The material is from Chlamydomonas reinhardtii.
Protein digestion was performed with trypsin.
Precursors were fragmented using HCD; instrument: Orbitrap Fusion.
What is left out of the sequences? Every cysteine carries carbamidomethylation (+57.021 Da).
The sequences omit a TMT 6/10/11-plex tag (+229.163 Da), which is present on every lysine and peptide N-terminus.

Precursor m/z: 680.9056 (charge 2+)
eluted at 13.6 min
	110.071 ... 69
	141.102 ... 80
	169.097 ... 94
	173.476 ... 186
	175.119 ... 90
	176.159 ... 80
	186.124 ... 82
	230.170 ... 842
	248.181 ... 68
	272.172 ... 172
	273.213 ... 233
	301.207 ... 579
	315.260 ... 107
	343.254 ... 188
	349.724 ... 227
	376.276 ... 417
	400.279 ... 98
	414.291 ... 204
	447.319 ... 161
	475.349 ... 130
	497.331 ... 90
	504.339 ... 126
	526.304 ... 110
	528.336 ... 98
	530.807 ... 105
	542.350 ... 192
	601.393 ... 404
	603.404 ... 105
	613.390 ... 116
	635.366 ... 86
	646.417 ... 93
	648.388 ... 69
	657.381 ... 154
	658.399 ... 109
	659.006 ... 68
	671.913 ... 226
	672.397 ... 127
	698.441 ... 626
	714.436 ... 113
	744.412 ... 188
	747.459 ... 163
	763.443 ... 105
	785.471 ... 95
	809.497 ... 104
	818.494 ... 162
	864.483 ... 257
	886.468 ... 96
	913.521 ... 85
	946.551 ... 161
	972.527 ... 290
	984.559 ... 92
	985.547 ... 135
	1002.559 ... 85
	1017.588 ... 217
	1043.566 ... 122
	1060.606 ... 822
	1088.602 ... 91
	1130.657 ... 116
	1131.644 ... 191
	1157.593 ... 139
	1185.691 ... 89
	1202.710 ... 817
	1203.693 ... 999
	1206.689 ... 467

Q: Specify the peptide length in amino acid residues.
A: Residues: 8.

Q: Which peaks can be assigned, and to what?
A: y1 +K (376.276); y2 +V (475.349); y3 +Q (603.404); y4 +C (763.443); y5 +T (864.483); y7 +PV (1060.606); y7 2+ (530.807); b1 +A (301.207); b3 +PV (497.331); b6 +TCQ (886.468); b7 +V (985.547); a1 (273.213); parent-NH3 2+ (672.397); cleaved tag (230.170)

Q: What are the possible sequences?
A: APVTCQVK - 0.99

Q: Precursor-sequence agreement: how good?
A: The calculated m/z is 680.9048, so the error is +1.2 ppm.

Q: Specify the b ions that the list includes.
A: b1, b3, b6 and b7.

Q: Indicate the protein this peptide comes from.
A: TNase-like domain-containing protein (CHLRE_01g048150v5, A0A2K3E7W0), residues 127 to 134.

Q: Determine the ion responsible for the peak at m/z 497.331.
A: It is b3 at m/z 497.331: the first 3 residues (APV), charge 1+.